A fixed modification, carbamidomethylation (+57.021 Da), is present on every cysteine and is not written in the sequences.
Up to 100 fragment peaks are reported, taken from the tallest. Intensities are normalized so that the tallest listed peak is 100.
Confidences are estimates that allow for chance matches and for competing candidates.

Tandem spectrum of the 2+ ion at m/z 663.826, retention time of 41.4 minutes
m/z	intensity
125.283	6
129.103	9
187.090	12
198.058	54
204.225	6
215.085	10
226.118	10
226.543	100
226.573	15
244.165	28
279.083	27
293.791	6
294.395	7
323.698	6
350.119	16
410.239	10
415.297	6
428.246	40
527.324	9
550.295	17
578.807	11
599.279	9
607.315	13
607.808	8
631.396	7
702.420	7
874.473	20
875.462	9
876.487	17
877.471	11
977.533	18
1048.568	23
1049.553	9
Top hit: M[Oxidation]MATYSVVPSPK
Estimated confidence: leaning
Close rivals: MM[Oxidation]ATYSVVPSPK, doubtful
Same sequence; the site is what is uncertain.
Marked peaks (first sequence):
mz,ion
129.103,y1-H2O
215.085,b2-CH4SO
244.165,y2
279.083,b2
350.119,b3
410.239,y4-H2O
428.246,y4
527.324,y5
876.487,y8
977.533,y9
1048.568,y10

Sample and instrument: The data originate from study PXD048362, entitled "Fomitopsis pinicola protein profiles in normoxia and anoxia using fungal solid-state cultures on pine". Species of origin: Fomitopsis pinicola. Proteins were proteolysed with trypsin. The experiment used Orbitrap Exploris 480 as its mass spectrometer.